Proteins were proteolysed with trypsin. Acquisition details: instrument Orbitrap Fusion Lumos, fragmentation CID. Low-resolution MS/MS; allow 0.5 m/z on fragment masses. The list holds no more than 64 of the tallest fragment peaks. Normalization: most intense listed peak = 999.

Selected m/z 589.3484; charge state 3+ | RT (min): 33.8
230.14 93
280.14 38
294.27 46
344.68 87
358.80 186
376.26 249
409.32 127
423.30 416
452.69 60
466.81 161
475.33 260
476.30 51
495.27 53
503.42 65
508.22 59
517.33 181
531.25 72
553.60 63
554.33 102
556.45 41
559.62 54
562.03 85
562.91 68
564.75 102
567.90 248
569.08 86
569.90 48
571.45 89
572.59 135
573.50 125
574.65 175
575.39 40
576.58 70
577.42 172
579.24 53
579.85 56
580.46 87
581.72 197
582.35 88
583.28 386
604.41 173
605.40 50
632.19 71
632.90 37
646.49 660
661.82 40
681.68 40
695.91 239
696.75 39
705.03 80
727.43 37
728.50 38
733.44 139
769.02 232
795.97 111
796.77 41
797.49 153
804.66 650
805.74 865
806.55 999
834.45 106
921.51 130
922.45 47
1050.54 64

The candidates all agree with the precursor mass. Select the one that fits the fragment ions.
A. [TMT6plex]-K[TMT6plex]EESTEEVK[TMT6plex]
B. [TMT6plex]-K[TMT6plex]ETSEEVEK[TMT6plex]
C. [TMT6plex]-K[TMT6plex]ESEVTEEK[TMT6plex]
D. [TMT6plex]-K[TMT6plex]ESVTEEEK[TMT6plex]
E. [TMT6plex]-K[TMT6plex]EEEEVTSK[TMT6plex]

Candidate A, [TMT6plex]-K[TMT6plex]EESTEEVK[TMT6plex]. Matched b and y ions: 15 for A, 12 for B, 7 for C, 5 for D and 8 for E.

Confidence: 99%
Peak assignments: 358.80 (b2++ or y4-NH3++) | 376.26 (y1) | 423.30 (b3++) | 466.81 (b4++) | 475.33 (y2) | 476.30 (y2 M+1) | 517.33 (b5++) | 583.28 (prec-H2O+++) | 604.41 (y3) | 605.40 (y3 M+1) | 646.49 (b7++) | 695.91 (b8++) | 733.44 (y4) | 834.45 (y5) | 921.51 (y6) | 922.45 (y6 M+1) | 1050.54 (y7)